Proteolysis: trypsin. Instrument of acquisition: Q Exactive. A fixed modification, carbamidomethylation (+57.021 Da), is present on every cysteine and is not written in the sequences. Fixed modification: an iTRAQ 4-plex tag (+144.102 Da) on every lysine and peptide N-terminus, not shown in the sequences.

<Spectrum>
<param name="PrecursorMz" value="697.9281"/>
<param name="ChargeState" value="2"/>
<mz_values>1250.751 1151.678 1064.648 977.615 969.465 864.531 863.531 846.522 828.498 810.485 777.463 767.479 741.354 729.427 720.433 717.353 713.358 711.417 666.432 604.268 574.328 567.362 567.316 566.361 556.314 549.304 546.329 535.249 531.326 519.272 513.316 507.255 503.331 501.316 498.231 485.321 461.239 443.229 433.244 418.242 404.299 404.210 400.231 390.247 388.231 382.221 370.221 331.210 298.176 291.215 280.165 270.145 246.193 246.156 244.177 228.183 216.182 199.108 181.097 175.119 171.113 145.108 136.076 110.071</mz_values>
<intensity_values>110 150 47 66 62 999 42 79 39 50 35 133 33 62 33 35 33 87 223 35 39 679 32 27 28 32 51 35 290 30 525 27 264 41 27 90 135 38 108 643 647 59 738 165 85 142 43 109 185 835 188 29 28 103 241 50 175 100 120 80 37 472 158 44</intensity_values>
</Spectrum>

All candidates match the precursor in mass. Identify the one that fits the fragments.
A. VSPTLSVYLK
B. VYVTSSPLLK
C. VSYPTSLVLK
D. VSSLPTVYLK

VSSLPTVYLK (D).

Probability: 0.99
Ion assignments: {"immonium Y": 136.076, "tag ion": 145.108, "internal-PT-CO": 171.113, "internal-PT-H2O": 181.097, "internal-PT": 199.108, "a1": 216.182, "b1": 244.177, "internal-SLP-H2O": 280.165, "y1": 291.215, "internal-SLP": 298.176, "b2": 331.210, "a3": 390.247, "b3-H2O": 400.231, "y2": 404.299, "b3": 418.242, "internal-PTVY": 461.239, "a4": 503.331, "b4-H2O": 513.316, "b4": 531.326, "y3": 567.362, "internal-PTVYL": 574.328, "y4": 666.432, "b6-H2O": 711.417, "b6": 729.427, "y5": 767.479, "b7-H2O": 810.485, "b7": 828.498, "y6-H2O": 846.522, "y6": 864.531, "y7": 977.615, "y8": 1064.648, "y9": 1151.678}